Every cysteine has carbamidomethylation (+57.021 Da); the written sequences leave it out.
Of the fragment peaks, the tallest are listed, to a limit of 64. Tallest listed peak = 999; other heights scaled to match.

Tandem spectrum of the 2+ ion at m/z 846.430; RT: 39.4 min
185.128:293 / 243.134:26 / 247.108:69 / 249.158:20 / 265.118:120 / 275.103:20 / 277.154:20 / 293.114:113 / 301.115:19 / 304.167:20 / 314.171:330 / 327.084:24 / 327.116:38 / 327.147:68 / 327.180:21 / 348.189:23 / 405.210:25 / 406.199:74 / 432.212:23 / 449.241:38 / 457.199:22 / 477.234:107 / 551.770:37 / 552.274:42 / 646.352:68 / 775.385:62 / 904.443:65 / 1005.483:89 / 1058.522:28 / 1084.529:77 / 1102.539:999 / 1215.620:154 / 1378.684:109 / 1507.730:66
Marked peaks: 304.167: y2 +ER; 1102.539: y9; 551.770: y9²⁺; 1215.620: y10 +L; 243.134: b2 +LE; 477.234: b4 +SF; 904.443: b8; 1084.529: y9-H2O; 449.241: a4; 185.128: int LA; 348.189: int SFL; 552.274: y9²⁺ M+1
Interpretation: LESFLAQDQDLKER
How sure: leaning, 80%
Observed mass: 1690.845 Da

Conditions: The digesting enzyme was trypsin. The mass spectrometer used was Q Exactive, with HCD as the fragmentation method.